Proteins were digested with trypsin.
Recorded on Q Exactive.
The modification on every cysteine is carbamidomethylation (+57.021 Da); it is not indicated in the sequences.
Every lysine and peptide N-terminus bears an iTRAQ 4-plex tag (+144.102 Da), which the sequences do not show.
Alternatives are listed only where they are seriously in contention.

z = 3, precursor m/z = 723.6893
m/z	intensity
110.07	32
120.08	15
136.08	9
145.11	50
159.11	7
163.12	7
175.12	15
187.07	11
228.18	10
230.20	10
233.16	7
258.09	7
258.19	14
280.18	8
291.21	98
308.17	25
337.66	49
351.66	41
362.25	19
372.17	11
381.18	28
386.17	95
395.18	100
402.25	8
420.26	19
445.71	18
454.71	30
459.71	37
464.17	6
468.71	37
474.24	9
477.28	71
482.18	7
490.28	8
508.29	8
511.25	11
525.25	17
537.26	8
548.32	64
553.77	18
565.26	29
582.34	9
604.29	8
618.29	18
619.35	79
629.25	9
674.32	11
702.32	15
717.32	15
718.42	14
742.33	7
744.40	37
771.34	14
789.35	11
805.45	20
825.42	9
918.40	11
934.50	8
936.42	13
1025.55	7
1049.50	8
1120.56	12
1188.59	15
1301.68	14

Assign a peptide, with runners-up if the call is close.
1. YPCHSFIGEESVAAGEK, 99%

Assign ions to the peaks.
| m/z | ion |
|---|---|
| 110.07 | Imm-H |
| 120.08 | Imm-F |
| 136.08 | Imm-Y |
| 145.11 | whole tag |
| 187.07 | internal GE |
| 258.09 | internal PC |
| 280.18 | a1 |
| 291.21 | y1 |
| 308.17 | b1 |
| 351.66 | b4^2 |
| 386.17 | b5-18^2 |
| 395.18 | b5^2 |
| 402.25 | y2-18 |
| 420.26 | y2 |
| 459.71 | b6-18^2 |
| 468.71 | b6^2 |
| 477.28 | y3 |
| 482.18 | internal PCHS |
| 525.25 | b7^2 |
| 537.26 | a3 |
| 548.32 | y4 |
| 553.77 | b8^2 |
| 565.26 | b3 |
| 618.29 | b9^2 |
| 619.35 | y5 |
| 629.25 | internal PCHSF |
| 674.32 | a4 |
| 702.32 | b4 |
| 717.32 | b11-18^2 |
| 718.42 | y6 |
| 742.33 | internal PCHSFI |
| 771.34 | b5-18 |
| 789.35 | b5 |
| 805.45 | y7 |
| 918.40 | b6-18 |
| 934.50 | y8 |
| 936.42 | b6 |
| 1049.50 | b7 |
| 1120.56 | y10 |

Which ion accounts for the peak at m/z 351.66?
Assignment for m/z 351.66: b4^2, i.e. the first 4 residues (YPCH), charge 2+.